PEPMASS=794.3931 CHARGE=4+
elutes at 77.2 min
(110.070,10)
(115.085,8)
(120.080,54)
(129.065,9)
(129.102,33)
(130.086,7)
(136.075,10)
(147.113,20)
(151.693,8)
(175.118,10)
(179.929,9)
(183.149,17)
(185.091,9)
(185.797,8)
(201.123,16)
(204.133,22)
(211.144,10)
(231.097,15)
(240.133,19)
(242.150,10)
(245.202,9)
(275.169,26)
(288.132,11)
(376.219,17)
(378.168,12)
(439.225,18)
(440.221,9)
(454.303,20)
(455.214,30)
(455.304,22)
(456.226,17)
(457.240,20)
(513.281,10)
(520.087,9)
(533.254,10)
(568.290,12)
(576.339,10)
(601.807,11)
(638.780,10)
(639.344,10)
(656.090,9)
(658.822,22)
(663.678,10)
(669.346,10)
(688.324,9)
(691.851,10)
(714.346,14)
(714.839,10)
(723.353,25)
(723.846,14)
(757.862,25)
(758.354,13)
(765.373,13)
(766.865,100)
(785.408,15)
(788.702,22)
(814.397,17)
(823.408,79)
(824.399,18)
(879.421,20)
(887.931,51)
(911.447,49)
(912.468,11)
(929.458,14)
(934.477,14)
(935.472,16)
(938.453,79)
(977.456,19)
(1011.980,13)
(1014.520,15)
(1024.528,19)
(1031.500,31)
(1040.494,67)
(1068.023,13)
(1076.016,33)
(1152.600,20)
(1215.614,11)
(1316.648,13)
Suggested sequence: EKAQPLEDLAGFTELSETSGHTQESLTAGK, 0.99
Modifications: none | Share of listed intensity explained: 76% | Backbone bonds with an ion: 18 of 29 | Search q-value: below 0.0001 | Species: Homo sapiens
Identified fragments:
ion	m/z
imm H	110.07
imm F	120.08
int. AG	129.07
y1-H2O	129.10
y1-NH3	130.09
y1	147.11
int. PL-CO	183.15
int. LS	201.12
y2	204.13
int. PL	211.14
int. TE	231.10
b2-H2O	240.13
int. LAG	242.15
y3	275.17
y4	376.22
int. FTE	378.17
b4-H2O	439.23
b4-NH3	440.22
int. PLED	455.21
b8++	456.23
b4	457.24
b11-NH3++	568.29
y6	576.34
y13++	658.82
b13-H2O++	691.85
y14-H2O++	714.35
y14-NH3++	714.84
y14++	723.35
y15-H2O++	757.86
y15-NH3++	758.35
b14++	765.37
y15++	766.87
y16-H2O++	814.40
y16++	823.41
y17-NH3++	879.42
y17++	887.93
b8	911.45
y18-H2O++	929.46
y9	934.48
y18++	938.45
y19++	1011.98
b9	1024.53
y20-H2O++	1031.50
y20++	1040.49
y21++	1076.02
b11	1152.60
y12	1215.61
y13	1316.65

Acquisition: The specimen is from Homo sapiens. The sample: strain: HaCaT; material: keratinocyte cell lysate; medium: DMEM with 10% fetal bovine serum. Proteolytic enzyme: trypsin. Precursors were fragmented using HCD; instrument: Orbitrap Fusion.